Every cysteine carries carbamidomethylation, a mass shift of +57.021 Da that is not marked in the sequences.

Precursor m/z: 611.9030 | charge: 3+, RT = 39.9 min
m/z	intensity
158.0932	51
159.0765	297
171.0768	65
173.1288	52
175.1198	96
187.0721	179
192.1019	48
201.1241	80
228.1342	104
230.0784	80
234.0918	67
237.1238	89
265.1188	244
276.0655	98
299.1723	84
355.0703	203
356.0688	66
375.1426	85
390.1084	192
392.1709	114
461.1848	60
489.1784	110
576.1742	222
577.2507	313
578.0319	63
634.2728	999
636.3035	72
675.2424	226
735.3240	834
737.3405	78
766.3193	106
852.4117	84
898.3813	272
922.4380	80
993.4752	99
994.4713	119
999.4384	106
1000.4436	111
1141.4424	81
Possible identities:
* GECDNVCTYTGGQCGR - 0.99
PTMs: only the fixed ones
Formula: C69H108N24O29S3
Calculated monoisotopic mass: 1832.6876 Da
Error: -0.2 ppm
Explained intensity: 76%
Bond coverage: 10 of 15
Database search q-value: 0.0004
Marked peaks: y(1) +R (175.12); y(3) +CG (392.17); y(5) +GQ (577.25); y(6) +G (634.27); y(7) +T (735.32); y(8) +Y (898.38); y(9) +T (999.44); b(2) +GE (187.07); b(5) +CDN (576.17); b(6) +V (675.24); y(1)-17 (158.09); y(3)-17 (375.14); y(10)-18 (1141.44); a(2) (159.08); int(DN) (230.08); int(TY-28) (237.12); int(TY) (265.12); int(CD) (276.07); int(CDN) (390.11); int(CDNV) (489.18); y(9) isotope (1000.44)

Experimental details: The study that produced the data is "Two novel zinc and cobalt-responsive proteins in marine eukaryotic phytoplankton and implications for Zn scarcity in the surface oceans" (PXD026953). Sample conditions: organism: Thalassiosira pseudonana; strain: CCMP1335; material: whole cells; treatment: cobalt added (no zinc); time: log phase; medium: EDTA-buffered trace metal seawater medium. enzyme=trypsin. Source instrument: Q Exactive.